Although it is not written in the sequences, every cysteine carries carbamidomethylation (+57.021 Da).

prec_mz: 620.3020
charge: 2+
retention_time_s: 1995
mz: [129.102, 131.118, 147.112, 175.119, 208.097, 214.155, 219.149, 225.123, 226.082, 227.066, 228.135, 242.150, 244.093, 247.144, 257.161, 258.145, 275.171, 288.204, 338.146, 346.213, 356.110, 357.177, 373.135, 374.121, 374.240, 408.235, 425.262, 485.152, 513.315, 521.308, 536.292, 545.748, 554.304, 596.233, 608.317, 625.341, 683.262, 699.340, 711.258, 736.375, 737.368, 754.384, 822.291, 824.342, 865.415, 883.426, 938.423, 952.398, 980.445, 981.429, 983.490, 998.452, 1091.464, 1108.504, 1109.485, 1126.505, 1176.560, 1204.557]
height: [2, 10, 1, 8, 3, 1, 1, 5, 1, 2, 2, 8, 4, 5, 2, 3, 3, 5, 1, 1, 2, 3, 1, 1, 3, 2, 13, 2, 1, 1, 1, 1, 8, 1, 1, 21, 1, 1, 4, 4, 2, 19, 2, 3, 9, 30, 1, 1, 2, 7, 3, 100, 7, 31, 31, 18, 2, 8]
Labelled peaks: 175.119 -> y1+ | 214.155 -> a2+ | 225.123 -> b2-NH3+ | 242.150 -> b2+ | 244.093 -> int. QD | 288.204 -> y2+ | 338.146 -> int. AEH | 356.110 -> int. DEE-H2O | 357.177 -> b3+ | 373.135 -> int. QDE | 374.121 -> int. DEE | 408.235 -> y3-NH3+ | 425.262 -> y3+ | 536.292 -> y4-H2O+ | 554.304 -> y4+ | 608.317 -> y5-NH3+ | 625.341 -> y5+ | 736.375 -> y6-H2O+ | 754.384 -> y6+ | 865.415 -> y7-H2O+ | 883.426 -> y7+ | 952.398 -> b8+ | 980.445 -> y8-H2O+ | 981.429 -> y8-NH3+ | 998.452 -> y8+ | 1108.504 -> y9-H2O+ | 1109.485 -> y9-NH3+ | 1126.505 -> y9+
Interpretation: IQDEEAEHIR, probability 0.99
Modified residues: none | Formula: C51H82N16O20 | Calculated mass: 1238.5891 Da | Mass error: +0.3 ppm | Source protein: Uncharacterized protein (g.16850, A0A1B6FCE2) | Stretches of unproven order: none

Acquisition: Digested with trypsin. Spectrometer: Orbitrap Fusion Lumos.